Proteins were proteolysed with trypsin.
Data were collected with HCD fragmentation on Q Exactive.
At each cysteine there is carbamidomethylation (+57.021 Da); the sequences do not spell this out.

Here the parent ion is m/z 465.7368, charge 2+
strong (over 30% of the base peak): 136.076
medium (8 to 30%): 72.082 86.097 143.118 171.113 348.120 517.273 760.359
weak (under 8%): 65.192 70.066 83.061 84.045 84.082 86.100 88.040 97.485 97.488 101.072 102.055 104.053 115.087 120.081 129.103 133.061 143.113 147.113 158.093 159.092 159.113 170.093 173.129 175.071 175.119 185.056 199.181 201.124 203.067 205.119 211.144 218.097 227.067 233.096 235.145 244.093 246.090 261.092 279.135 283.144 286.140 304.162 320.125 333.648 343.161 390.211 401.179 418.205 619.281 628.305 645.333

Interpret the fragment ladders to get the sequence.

With a charge of 2+, the precursor at m/z 465.7368 amounts to 929.459 Da as a neutral molecule.

Reading from the C-terminal end, the y series starts at water plus a proton (19.018):
y1 175.119: +156.101 = R
y2 304.162: +129.043 = E
y3 418.205: +114.043 = N
y4 517.273: +99.068 = V
y5 645.333: +128.060 = Q
y6 760.359: +115.026 = D
Delta mass, final y ion to intact peptide (MH+): 170.11 = maybe A + V, or G + L/I; order not shown

Beginning at a proton (1.007), read the b ions from the N-terminus:
b2 171.113: +170.106 = maybe A + V, or G + L/I; order not shown
b3 286.140: +115.027 = D

The steps fix <170.106>DQVNER, where a mass stands for residues that they leave open.

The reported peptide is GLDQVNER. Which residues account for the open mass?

- GL: calculated 170.106, observed 170.106
The whole peptide comes to 929.457 Da, against 929.459 measured.

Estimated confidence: 99%
Peak identities: [(72.082, "immonium V"), (84.045, "immonium E-18"), (86.097, "immonium L/I"), (88.040, "immonium D"), (101.072, "immonium Q"), (102.055, "immonium E"), (143.118, "a2"), (158.093, "y1-17"), (171.113, "b2"), (175.119, "y1"), (286.140, "b3"), (304.162, "y2"), (343.161, "internal DQV"), (401.179, "y3-17"), (418.205, "y3"), (517.273, "y4"), (628.305, "y5-17"), (645.333, "y5"), (760.359, "y6")]